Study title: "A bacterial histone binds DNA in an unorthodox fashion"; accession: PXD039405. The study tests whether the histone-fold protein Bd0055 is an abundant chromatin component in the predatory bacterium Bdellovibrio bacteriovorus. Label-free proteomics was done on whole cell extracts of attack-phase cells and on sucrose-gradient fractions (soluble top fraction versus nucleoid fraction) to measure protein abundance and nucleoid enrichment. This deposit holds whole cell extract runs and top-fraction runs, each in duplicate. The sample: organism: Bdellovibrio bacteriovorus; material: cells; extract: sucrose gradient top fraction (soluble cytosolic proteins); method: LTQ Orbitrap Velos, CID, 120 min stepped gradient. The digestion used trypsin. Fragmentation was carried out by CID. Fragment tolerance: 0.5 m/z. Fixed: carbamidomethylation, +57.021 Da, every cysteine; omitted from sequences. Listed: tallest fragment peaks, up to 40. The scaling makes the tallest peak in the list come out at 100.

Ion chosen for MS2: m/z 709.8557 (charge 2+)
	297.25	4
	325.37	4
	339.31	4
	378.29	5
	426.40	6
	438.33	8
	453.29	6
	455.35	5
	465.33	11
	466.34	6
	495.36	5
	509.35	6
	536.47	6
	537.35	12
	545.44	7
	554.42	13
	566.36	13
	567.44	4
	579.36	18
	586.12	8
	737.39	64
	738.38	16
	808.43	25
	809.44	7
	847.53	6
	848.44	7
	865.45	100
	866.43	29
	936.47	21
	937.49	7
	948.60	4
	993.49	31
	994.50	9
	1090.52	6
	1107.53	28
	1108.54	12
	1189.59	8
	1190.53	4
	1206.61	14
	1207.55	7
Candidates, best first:
1) IVVNGAGASANSCAK - 99%
Modifications: only the fixed ones; Error: -1.1 ppm; Explained intensity: 86%; Backbone bonds with an ion: 9 of 14; Order not shown by the fragments: I1-V2, S9-A10, N11-S12, C13-K15
Fragment assignments: y9 865.45, y7 737.39, y11 993.49, y9 isotope 866.43, y12 1107.53, y8 808.43, y10 936.47, y5 579.36, y7 isotope 738.38, y13 1206.61, b6 554.42, b6-NH3 537.35, y12 isotope 1108.54, b5-H2O or y4 465.33, y11 isotope 994.50, y13-NH3 1189.59, y9-NH3 848.44, y13 isotope 1207.55, y12-H2O 2+ 545.44, y8 isotope 809.44, b4 426.40, b6-H2O 536.47, y9-H2O 847.53, y12-NH3 1090.52, a5 455.35, y3 378.29, y13-NH3 isotope 1190.53